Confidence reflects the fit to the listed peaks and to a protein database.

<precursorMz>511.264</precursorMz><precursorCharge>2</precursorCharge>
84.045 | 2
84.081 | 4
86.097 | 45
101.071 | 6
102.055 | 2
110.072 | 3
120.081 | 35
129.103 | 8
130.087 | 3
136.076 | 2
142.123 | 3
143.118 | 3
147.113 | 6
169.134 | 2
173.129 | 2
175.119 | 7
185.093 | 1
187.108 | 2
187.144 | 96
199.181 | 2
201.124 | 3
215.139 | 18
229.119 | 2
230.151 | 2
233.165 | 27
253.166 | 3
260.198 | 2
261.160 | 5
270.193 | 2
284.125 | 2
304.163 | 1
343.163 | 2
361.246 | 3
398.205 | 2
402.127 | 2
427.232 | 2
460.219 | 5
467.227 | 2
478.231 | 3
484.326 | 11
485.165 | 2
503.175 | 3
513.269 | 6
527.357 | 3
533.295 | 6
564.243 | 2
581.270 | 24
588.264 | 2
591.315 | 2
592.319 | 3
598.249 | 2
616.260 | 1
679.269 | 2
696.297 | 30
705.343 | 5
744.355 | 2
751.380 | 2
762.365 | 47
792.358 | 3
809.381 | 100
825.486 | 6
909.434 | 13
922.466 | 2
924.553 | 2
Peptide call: no reliable match

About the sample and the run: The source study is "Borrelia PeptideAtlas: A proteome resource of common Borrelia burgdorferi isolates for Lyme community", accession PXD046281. Source organism: Borreliella burgdorferi. Experimental condition: run type: fraction series; strain: B31-5A4; extract: total proteome, high pH reversed-phase fractionation; fraction: fraction 9.